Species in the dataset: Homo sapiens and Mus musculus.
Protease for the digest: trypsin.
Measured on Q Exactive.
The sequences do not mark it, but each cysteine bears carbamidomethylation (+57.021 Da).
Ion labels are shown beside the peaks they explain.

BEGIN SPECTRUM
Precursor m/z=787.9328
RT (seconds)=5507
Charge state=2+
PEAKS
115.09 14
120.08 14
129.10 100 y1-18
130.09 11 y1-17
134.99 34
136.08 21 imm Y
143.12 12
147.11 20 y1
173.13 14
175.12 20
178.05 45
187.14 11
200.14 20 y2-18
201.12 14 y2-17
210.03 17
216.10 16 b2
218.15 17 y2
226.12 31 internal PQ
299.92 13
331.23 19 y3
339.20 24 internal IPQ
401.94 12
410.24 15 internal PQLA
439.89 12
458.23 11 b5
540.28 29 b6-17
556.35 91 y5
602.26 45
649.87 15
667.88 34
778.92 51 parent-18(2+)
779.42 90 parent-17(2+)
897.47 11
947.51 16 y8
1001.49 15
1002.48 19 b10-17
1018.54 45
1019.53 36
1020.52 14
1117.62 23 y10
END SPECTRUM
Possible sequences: {"QSGGKVADYIPQLAK": "99%"}
Mods: none
Molecular formula: C70H115N19O22
Calculated mass: 1573.8464 Da
Error: +2.9 ppm
Share of listed intensity explained: 60%
Backbone bonds with an ion: 7 of 14
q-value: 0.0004
Precursor neutral mass: 1573.851 Da
Residues the ladder does not order: Q1-S2, G3-K5, V6-A7, D8-I10, P11-Q12